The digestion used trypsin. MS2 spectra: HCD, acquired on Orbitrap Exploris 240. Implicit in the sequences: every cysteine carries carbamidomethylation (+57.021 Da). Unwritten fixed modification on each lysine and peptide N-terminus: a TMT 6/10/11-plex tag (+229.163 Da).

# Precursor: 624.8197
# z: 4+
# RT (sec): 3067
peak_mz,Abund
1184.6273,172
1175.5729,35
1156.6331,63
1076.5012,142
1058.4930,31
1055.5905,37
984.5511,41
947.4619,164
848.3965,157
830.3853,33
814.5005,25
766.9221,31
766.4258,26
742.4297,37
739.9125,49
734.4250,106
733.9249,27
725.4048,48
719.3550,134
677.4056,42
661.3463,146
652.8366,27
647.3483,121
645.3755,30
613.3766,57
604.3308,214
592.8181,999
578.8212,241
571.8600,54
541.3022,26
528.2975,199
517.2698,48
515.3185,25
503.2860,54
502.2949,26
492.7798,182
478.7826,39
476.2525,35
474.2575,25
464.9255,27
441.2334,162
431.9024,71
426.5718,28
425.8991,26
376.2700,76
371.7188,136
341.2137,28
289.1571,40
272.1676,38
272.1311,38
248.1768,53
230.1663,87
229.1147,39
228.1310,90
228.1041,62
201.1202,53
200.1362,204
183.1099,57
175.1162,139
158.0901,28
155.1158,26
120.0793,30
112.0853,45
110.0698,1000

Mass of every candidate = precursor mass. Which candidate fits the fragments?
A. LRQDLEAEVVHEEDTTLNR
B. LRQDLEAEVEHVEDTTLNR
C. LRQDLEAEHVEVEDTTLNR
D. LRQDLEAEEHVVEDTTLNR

C - LRQDLEAEHVEVEDTTLNR.

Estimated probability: 0.99
Fragment ions: 110.0698 = imm H, 112.0853 = imm R-NH3, 158.0901 = y1-NH3, 175.1162 = y1, 200.1362 = LN-CO internal, 201.1202 = DL-CO internal, 228.1310 = LN internal, 229.1147 = DL internal, 230.1663 = intact tag, 272.1311 = y2-NH3, 289.1571 = y2, 371.7188 = b4++, 441.2334 = b9+++, 474.2575 = b10+++, 492.7798 = b6++, 503.2860 = y4, 517.2698 = b11+++, 528.2975 = b7++, 592.8181 = b8++, 604.3308 = y5, 652.8366 = b9-NH3++, 661.3463 = b9++, 719.3550 = y6, 725.4048 = b4-NH3, 742.4297 = b4, 830.3853 = y7-H2O, 848.3965 = y7, 947.4619 = y8, 984.5511 = b6, 1055.5905 = b7, 1058.4930 = y9-H2O, 1076.5012 = y9, 1156.6331 = a8, 1175.5729 = y10, 1184.6273 = b8